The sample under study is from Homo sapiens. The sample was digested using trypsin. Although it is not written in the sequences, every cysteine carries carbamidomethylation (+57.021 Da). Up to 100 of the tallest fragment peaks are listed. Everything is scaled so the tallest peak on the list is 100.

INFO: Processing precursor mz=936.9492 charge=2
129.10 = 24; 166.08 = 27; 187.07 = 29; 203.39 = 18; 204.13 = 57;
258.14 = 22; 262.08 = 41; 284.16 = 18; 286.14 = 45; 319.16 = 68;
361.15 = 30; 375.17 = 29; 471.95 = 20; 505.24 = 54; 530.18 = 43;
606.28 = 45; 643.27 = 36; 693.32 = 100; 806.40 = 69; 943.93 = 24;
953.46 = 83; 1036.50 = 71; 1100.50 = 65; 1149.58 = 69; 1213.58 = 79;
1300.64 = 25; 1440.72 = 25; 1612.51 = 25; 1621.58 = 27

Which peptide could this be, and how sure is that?
GEVM[+15.9949]NLLM[+15.9949]FLSTWDGK
Reliability: 99%

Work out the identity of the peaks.
204.13 = y_2 | 319.16 = y_3 | 505.24 = y_4 | 606.28 = y_5 | 693.32 = y_6 | 806.40 = y_7 | 953.46 = y_8 | 1100.50 = y_9 | 1213.58 = y_10 | 1440.72 = y_12 | 187.07 = b_2 | 286.14 = b_3 | 129.10 = y_1-H2O | 1036.50 = y_9-CH4SO | 1149.58 = y_10-CH4SO | 530.18 = b_5-NH3 | 643.27 = b_6-NH3 | 258.14 = a_3 | 262.08 = int. M[+15.9949]N | 361.15 = int. VM[+15.9949]N | 375.17 = int. M[+15.9949]NL

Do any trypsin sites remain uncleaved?
No.

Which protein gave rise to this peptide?
DNA-directed RNA polymerase II subunit RPB1 (POLR2A, P24928), residues 558 to 573.

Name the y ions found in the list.
y2, y3, y4, y5, y6, y7, y8, y9, y10 and y12.